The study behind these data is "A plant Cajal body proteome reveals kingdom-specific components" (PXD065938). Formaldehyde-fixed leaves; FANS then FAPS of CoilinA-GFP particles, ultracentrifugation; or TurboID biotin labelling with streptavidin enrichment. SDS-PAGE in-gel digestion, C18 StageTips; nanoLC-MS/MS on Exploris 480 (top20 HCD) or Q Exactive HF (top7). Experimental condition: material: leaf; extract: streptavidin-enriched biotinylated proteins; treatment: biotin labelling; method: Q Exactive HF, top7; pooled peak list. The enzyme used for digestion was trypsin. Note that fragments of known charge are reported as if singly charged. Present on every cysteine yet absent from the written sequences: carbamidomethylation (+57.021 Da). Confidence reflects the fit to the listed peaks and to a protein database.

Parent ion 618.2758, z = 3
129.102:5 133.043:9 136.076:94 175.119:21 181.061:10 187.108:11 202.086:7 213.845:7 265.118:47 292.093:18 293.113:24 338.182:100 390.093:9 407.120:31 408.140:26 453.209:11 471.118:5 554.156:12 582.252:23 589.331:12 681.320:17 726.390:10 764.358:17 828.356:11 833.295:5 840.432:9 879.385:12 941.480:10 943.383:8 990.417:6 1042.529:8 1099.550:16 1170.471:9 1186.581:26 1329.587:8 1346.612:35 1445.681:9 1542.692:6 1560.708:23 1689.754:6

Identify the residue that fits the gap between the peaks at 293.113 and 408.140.
For a gap of 115.027, the match is aspartate (D), with residue mass 115.027.

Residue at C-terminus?
Arginine, i.e. R.

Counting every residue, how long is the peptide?
16 amino acid residues.

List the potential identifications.
YEDVCSGTTNHSEVVR
Match confidence: 0.99
Could also be: none

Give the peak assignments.
133.043: immonium C(cam) | 136.076: immonium Y | 175.119: y1 | 265.118: a2 | 293.113: b2 | 408.140: b3 | 453.209: internal HSEV | 589.331: y5 | 726.390: y6 | 840.432: y7 | 941.480: y8 | 1042.529: y9 | 1099.550: y10 | 1186.581: y11 | 1329.587: y12-NH3 | 1346.612: y12 | 1445.681: y13 | 1542.692: y14-H2O | 1560.708: y14 | 1689.754: y15

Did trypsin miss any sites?
No site was missed.